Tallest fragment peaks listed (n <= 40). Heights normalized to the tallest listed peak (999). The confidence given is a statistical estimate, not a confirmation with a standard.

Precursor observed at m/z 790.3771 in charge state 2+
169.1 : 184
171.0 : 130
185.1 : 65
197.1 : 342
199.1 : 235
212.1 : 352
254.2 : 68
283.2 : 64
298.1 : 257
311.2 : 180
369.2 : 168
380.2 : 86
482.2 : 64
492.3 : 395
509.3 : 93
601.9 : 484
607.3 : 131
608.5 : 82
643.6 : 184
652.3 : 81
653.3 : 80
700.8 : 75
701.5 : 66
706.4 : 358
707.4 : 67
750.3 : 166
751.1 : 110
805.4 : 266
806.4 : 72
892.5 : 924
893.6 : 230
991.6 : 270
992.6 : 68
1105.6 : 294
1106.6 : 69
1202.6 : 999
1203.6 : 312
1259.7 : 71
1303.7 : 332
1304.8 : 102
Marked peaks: 492.3 (y4+), 607.3 (y5+ +D), 706.4 (y6+ +V), 805.4 (y7+ +V), 892.5 (y8+ +S), 991.6 (y9+ +V), 1105.6 (y10+ +N), 1202.6 (y11+ +P), 601.9 (y11++), 197.1 (b2+ +VP), 643.6 (y12-H3PO4++), 169.1 (a2+), 707.4 (y6+ 13C), 806.4 (y7+ 13C), 893.6 (y8+ 13C), 992.6 (y9+ 13C), 1106.6 (y10+ 13C), 1203.6 (y11+ 13C)
Candidate sequences:
  VPT[+79.9663]PNVSVVDLTCR: high, 99%
Mods: phosphorylation on T3
Matched intensity: 66%
Bond coverage: 9 of 13
Residues the ladder does not order: V1-P2, L11-R14

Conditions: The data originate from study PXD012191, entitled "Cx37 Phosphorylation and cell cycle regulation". The sample under study is from Mus musculus. Cx37 immunoprecipitated (anti-V5 or anti-Cx37), SDS-PAGE, Coomassie band excised, in-gel trypsin digestion, C18 desalting; nanoLC on 50 cm EASY-Spray C18, positive ESI, Orbitrap Fusion Lumos MS/MS. Sample details: strain: iRin37-WT (rat insulinoma cell line); material: cells, immunoprecipitated Cx37 gel band; genotype: doxycycline-inducible wild type Cx37; time: 24 h doxycycline induction; extract: Cx37 immunoprecipitation, in-gel trypsin digest. Which instrument? Orbitrap Fusion Lumos. Fragment m/z values are accurate only to about 0.5.